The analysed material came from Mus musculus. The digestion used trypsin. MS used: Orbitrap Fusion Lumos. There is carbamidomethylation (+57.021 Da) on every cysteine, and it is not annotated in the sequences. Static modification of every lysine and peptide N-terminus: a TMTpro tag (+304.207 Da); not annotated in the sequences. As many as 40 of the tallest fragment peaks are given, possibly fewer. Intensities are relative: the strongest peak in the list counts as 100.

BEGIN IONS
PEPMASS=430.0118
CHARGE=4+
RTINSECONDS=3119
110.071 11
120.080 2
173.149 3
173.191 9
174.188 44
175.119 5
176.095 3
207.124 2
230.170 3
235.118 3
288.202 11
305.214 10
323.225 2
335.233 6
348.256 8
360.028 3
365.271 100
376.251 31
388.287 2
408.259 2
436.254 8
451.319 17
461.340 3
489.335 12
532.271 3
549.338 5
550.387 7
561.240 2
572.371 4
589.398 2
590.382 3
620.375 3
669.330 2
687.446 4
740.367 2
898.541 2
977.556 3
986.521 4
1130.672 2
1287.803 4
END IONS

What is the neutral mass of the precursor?
Mass (neutral) 1716.018 Da, computed as (m/z − 1.00728) × 4.

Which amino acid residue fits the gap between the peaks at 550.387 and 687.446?
Difference 137.059, in line with histidine (H) (residue mass 137.059).

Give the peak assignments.
451.319: y1 +K, 550.387: y2 +V, 687.446: y3 +H, 898.541: y6 +GGP, 376.251: b1 +A, 489.335: b2 +L, 590.382: b3 +T, 572.371: b3-H2O, 348.256: a1, 461.340: a2, 110.071: imm(H), 305.214: intact tag

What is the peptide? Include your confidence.
ALTQTGGPHVK, 99%

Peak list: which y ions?
y1, y2, y3 and y6.

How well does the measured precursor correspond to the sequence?
The expected m/z is 430.0118, making the error +0.1 ppm.